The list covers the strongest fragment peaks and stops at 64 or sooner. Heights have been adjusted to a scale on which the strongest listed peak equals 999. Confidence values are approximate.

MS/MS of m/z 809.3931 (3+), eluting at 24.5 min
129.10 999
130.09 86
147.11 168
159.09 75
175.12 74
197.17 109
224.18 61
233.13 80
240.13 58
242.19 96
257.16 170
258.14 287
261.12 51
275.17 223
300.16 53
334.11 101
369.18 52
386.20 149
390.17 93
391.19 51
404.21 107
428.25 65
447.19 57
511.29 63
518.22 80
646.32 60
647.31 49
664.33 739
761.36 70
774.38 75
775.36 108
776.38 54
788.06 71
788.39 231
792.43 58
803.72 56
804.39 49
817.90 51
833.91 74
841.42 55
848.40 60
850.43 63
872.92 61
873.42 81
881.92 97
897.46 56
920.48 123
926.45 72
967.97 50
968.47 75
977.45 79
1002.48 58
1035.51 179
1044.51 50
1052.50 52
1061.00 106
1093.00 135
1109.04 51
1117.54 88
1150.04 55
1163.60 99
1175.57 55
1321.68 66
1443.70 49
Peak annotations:
ion	m/z
y1	147.11
y2	275.17
y3	404.21
y5	664.33
y7	920.48
y8	1035.51
y9	1163.60
y11	1321.68
y15++	926.45
y18++	1093.00
b2	242.19
b4	428.25
b6	761.36
b7	848.40
b8	977.45
b14++	817.90
b15++	881.92
y1-H2O	129.10
y1-NH3	130.09
y2-H2O	257.16
y2-NH3	258.14
y3-H2O	386.20
y5-H2O	646.32
y5-NH3	647.31
y6-H2O	774.38
y6-NH3	775.36
y18-CH4SO++	1061.00
b2-H2O	224.18
b5-CH4SO	511.29
b15-H2O++	872.92
b15-NH3++	873.42
prec-CH4SO+++	788.06
prec-NH3+++	803.72
int PY-CO	233.13
int PY	261.12
int LGE	300.16
int GEM(ox)	334.11
int PYE	390.17
int LGEM(ox)	447.19
int QPYE	518.22
W immonium	159.09
Shortlist:
#1 KLGEM(ox)WSEQSAKDKQPYEQK | near certain, 99%
Molecular formula: C105H164N28O36S
Calculated monoisotopic mass: 2425.1584 Da
Precursor mass error: -0.4 ppm
Intensity explained: 78%
Backbone bonds with an ion: 15 of 19
Neutral mass: 2425.157 Da

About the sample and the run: organism=Homo sapiens. The sample: clinical group: histologically normal; time: fetal; material: ovary; extract: basic reversed-phase peptide fractionation; method: basic reversed-phase fractionation, LTQ Orbitrap Elite; fraction: 06. For digestion, trypsin was used. Which fragmentation method? HCD.